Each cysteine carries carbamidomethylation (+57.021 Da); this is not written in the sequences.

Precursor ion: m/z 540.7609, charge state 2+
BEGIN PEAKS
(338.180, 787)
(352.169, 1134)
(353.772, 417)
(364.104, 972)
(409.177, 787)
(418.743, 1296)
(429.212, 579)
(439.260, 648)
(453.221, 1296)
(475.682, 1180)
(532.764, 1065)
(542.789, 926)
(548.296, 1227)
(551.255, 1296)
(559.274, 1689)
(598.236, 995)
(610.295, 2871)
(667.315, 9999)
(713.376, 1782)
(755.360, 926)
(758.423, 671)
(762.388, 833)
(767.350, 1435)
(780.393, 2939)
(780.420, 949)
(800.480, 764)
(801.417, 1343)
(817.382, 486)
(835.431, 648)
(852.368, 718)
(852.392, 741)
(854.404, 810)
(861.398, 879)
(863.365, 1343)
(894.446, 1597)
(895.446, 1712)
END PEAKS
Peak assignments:
y(5) 610.295
y(6) 667.315
y(7) 780.393
y(8) 894.446
y(7)-H2O 762.388
b(4)-H2O 453.221
y(8) isotope 895.446
Top candidate: WNIGANYSR
Posterior probability: 0.90
Calculated monoisotopic mass: 1079.5148 Da
Explained intensity: 43%
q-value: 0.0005
Protein's organism: Flavobacterium johnsoniae
Neutral mass: 1079.507 Da

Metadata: The biological source of the sample is Flavobacterium johnsoniae. Sample details: medium: CYE medium. The digestion used trypsin. Acquisition was done on timsTOF Pro.